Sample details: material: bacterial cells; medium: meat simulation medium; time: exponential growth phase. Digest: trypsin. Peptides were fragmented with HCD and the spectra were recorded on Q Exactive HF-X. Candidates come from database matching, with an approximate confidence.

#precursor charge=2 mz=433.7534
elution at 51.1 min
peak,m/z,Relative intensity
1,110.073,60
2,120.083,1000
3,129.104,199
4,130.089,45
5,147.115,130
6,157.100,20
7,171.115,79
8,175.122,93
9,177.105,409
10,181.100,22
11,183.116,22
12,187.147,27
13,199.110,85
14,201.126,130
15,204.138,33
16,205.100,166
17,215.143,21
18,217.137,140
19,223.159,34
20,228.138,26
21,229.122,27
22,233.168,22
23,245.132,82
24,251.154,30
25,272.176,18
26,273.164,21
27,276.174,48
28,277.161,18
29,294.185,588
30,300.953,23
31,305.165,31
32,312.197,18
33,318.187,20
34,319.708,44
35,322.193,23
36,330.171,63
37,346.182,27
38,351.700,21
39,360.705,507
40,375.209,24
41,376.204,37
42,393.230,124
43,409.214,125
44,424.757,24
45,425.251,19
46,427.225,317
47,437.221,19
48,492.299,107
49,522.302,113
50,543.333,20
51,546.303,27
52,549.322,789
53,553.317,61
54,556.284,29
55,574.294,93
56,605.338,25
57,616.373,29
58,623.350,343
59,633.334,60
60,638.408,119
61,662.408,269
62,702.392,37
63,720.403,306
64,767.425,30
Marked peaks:
175.122 → y(1) +R
322.193 → y(2) +F
393.230 → y(3) +A
492.299 → y(4) +V
549.322 → y(5) +G
662.408 → y(6) +I
205.100 → b(2) +GF
318.187 → b(3) +I
375.209 → b(4) +G
305.165 → y(2)-NH3
376.204 → y(3)-NH3
177.105 → a(2)
129.104 → int. GV-CO
157.100 → int. GV
171.115 → int. IG
228.138 → int. GVA
120.083 → imm(F)
Proposed peptide: GFIGVAFR, high, 99%
Monoisotopic mass: 865.4810 Da; Mass error: +12.9 ppm; Matched intensity: 45%; Bonds covered: 6 of 7; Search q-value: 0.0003; Observed mass: 865.492 Da
Another precursor seems to contribute: FPTIDFK, 2+, precursor 434.24. Ions: y(1) 147.115, b(2) 245.132, y(2) 294.185, b(3) 346.182, y(3) 409.214, y(4) 522.302, b(5) 574.294, y(5) 623.350, y(6) 720.403